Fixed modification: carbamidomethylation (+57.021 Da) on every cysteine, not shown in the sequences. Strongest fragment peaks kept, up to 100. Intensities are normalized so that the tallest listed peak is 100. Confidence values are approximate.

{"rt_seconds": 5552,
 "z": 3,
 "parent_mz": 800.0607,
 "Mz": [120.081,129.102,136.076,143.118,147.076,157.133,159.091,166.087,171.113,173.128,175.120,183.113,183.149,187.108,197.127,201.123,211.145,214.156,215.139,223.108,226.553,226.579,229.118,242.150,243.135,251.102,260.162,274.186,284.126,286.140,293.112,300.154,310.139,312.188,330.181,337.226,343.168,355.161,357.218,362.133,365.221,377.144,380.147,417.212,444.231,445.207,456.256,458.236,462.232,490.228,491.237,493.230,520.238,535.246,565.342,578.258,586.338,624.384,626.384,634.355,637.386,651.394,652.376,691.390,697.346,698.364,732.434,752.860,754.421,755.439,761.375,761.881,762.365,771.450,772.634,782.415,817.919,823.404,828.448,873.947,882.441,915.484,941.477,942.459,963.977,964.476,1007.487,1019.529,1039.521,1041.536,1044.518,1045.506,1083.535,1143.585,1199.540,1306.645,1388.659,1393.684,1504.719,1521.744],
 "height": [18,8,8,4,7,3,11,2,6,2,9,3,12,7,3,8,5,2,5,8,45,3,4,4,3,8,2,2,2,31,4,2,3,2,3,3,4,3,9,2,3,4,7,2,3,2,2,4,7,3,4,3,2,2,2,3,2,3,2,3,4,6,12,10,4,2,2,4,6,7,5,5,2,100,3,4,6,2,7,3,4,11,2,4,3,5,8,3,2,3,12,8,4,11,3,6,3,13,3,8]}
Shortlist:
1. LGDVSYEIQSYVESHGFNVVR - near certain, 99%
Modifications: none; Chemical formula: C107H160N28O35; Calculated mass: 2397.1601 Da; Intensity explained: 34%; Backbone bonds with an ion: 17 of 20; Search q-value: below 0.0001; Protein match: Methionine aminopeptidase (map, H9UD75); Protein's organism: Fervidobacterium pennivorans; Order not shown by the fragments: G16-V19
Annotated peaks:
175.12 → y1
274.19 → y2
691.39 → y6
828.45 → y7
915.48 → y8
458.24 → y8²⁺
1044.52 → y9
1143.59 → y10
1306.65 → y11
1393.68 → y12
697.35 → y12²⁺
1521.74 → y13
761.38 → y13²⁺
817.92 → y14²⁺
882.44 → y15²⁺
963.98 → y16²⁺
1007.49 → y17²⁺
762.37 → y20³⁺
171.11 → b2
286.14 → b3
1504.72 → y13-NH3
752.86 → y13-NH3²⁺
143.12 → a2
362.13 → int SYE-H2O
380.15 → int SYE
493.23 → int SYEI
120.08 → immonium F
136.08 → immonium Y
761.88 → y13²⁺ isotope
964.48 → y16²⁺ isotope

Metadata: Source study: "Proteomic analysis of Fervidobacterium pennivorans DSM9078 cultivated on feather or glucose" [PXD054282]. The sample was prepared from Fervidobacterium pennivorans DSM 9078. The sample: strain: DSM 9078; genome: CP003260. Protease: trypsin. Mass spectrometer: Orbitrap Exploris 480.